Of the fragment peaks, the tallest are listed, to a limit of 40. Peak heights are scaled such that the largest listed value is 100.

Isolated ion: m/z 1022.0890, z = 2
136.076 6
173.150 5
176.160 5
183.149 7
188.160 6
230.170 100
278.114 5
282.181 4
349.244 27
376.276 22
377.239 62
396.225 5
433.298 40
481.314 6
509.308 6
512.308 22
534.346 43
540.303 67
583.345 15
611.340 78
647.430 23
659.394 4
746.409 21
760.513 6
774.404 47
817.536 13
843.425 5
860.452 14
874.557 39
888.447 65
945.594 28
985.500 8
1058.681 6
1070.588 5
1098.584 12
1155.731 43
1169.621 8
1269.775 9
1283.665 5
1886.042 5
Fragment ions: 376.276 [y(1)], 433.298 [y(2)], 534.346 [y(3)], 647.430 [y(4)], 760.513 [y(5)], 817.536 [y(6)], 874.557 [y(7)], 945.594 [y(8)], 1058.681 [y(9)], 1155.731 [y(10)], 1269.775 [y(11)], 377.239 [b(1)], 540.303 [b(2)], 611.340 [b(3)], 774.404 [b(4)], 888.447 [b(5)], 985.500 [b(6)], 1098.584 [b(7)], 1169.621 [b(8)], 1283.665 [b(10)], 349.244 [a(1)], 512.308 [a(2)], 583.345 [a(3)], 746.409 [a(4)], 860.452 [a(5)], 1070.588 [a(7)], 278.114 [YN internal], 282.181 [PLA internal], 396.225 [NPLA internal], 509.308 [PLAGGL internal], 136.076 [imm Y], 230.170 [intact tag]
Candidate sequences:
* (+229.16)-FYAYNPLAGGLLTGK(+229.16) | 99%
Modified residues: a TMT 6/10/11-plex tag on the N-terminus and a TMT 6/10/11-plex tag on K15; Calculated mass: 2042.1606 Da; Bond coverage: 14 of 14; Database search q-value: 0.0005

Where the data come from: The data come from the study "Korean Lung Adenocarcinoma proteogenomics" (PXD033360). Taxon: Homo sapiens. Recorded for this sample: material: lung tissue; clinical group: never-smoker lung adenocarcinoma without EGFR or ALK alteration; extract: tryptic peptides, high-pH reversed-phase fraction, global proteome; fraction: 7. Cleavage enzyme: trypsin. The peptide ions were fragmented by HCD; the mass spectrometer was Q Exactive.